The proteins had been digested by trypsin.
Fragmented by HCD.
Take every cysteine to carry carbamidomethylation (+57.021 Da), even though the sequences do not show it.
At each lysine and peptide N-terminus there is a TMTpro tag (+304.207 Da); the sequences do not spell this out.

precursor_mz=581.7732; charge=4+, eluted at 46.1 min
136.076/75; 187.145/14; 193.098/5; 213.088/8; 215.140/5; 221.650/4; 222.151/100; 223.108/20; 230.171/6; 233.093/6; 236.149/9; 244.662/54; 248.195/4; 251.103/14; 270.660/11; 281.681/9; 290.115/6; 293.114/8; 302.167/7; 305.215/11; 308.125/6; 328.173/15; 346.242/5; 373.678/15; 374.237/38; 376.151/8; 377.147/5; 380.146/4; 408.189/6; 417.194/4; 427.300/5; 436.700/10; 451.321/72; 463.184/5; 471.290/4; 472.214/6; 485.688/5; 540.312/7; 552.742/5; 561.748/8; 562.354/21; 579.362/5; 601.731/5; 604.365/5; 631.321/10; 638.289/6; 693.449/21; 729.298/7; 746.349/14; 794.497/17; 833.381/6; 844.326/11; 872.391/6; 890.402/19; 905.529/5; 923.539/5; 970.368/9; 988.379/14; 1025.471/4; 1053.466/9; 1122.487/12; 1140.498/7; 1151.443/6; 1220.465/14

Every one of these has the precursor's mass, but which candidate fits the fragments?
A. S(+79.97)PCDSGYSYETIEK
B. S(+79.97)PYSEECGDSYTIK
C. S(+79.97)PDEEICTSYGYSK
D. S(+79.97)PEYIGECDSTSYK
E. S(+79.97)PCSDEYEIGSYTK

Candidate A.

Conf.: confident, 99%
Fragment annotation:
451.321: y(1) +K
693.449: y(3) +IE
794.497: y(4) +T
923.539: y(5) +E
472.214: b(1) +S(+79.97)
729.298: b(3) +PC
844.326: b(4) +D
988.379: b(6) +SG
1151.443: b(7) +Y
562.354: y(2)-H2O
281.681: y(2)-H2O++
905.529: y(5)-H2O
471.290: b(2)-H3PO4
631.321: b(3)-H3PO4
746.349: b(4)-H3PO4
833.381: b(5)-H3PO4
890.402: b(6)-H3PO4
970.368: b(6)-H2O
1053.466: b(7)-H3PO4
1140.498: b(8)-H3PO4
1220.465: b(8)-H2O
187.145: internal TI-CO
215.140: internal TI
223.108: internal YS-CO
233.093: internal YS-H2O
251.103: internal YS
290.115: internal SGY-H2O
293.114: internal YE
308.125: internal SGY
380.146: internal SYE
136.076: imm. Y
305.215: cleaved tag